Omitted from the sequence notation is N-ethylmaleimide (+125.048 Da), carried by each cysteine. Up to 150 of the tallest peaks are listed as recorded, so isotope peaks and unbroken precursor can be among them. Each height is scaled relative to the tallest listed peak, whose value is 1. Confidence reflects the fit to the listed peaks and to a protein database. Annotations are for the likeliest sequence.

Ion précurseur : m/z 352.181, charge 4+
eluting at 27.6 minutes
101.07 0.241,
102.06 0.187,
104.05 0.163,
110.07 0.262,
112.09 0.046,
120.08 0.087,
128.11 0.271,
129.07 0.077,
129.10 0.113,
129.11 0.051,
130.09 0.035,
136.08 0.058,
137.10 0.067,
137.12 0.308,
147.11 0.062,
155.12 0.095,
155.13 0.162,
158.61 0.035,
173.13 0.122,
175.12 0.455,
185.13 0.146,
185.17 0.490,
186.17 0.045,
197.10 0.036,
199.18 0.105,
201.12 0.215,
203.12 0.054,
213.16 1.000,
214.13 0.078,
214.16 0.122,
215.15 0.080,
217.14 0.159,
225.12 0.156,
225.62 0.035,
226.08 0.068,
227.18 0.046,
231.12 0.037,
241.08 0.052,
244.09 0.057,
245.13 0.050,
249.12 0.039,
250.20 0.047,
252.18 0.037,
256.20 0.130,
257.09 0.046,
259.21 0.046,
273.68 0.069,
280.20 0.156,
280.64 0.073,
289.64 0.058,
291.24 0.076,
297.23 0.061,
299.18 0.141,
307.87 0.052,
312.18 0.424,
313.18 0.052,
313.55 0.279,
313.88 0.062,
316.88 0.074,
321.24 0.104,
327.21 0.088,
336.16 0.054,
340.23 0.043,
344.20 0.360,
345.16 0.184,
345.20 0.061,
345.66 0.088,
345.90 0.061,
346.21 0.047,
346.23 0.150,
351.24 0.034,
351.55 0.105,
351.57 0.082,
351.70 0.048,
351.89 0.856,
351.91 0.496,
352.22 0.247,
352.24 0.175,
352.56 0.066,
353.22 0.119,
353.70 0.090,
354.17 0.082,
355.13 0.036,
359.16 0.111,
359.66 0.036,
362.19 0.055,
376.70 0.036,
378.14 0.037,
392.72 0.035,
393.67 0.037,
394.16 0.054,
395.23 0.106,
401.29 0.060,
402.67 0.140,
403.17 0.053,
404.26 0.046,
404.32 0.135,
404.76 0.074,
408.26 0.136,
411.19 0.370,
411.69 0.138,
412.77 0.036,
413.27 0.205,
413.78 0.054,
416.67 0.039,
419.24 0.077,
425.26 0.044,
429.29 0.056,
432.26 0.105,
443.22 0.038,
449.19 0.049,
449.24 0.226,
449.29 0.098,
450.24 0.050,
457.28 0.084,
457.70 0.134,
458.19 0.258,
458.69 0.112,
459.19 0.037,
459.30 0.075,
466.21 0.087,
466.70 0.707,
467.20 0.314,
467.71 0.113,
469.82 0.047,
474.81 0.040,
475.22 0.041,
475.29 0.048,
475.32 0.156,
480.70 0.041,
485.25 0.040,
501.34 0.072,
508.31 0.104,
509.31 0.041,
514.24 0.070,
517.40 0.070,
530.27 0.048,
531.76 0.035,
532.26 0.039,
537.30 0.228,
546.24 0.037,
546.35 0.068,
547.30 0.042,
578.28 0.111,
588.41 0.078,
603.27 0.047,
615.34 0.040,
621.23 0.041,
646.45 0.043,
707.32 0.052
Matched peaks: y1 (175.12) | y2 (312.18) | y3 (449.24) | y3^2 (225.12) | y4 (578.28) | y4^2 (289.64) | y5 (707.32) | y5^2 (354.17) | y6^2 (411.19) | y7^2 (475.22) | y8^2 (531.76) | b2 (213.16) | b3 (344.20) | b4 (457.28) | y4-18^2 (280.64) | y5-18^2 (345.16) | y6-17^2 (402.67) | y7-18^2 (466.21) | y7-17^2 (466.70) | a2 (185.17) | a4 (429.29) | int(VM-28) (203.12) | int(MI-28) (217.14) | int(NE-18) (226.08) | int(VM) (231.12) | int(NE) (244.09) | int(MI) (245.13) | immonium Q (101.07) | immonium E (102.06) | immonium M (104.05) | immonium H (110.07) | immonium R-17 (112.09) | a2 M+1 (186.17) | b2 M+1 (214.16) | y3^2 M+1 (225.62) | y2 M+1 (313.18) | b3 M+1 (345.20) | y5-18^2 M+1 (345.66) | y6-17^2 M+1 (403.17) | y6^2 M+1 (411.69) | y3 M+1 (450.24) | y7-17^2 M+1 (467.20) | y7-17^2 M+2 (467.71) | y8^2 M+1 (532.26)
Putative peptide: IVMIQNEEHHR
Confidence in the match: 99%
Mods: none; Chemical formula: C59H96N20O18S; Bond coverage: 9 of 10; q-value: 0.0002; From protein: Uncharacterized protein, isoform C (Dmel\CG11883, A8DY95); Residues: 761-771; Observed mass: 1404.695 Da; Order not shown by the fragments: I1-V2

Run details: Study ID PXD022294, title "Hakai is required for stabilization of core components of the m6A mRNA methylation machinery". organism=Drosophila melanogaster. The sample: strain: S2R+; material: cells; silac mix: Hakai knockdown (heavy) vs lacZ control knockdown (light), forward. Proteolysis: trypsin. Instrument = Q Exactive Plus; fragmentation = HCD.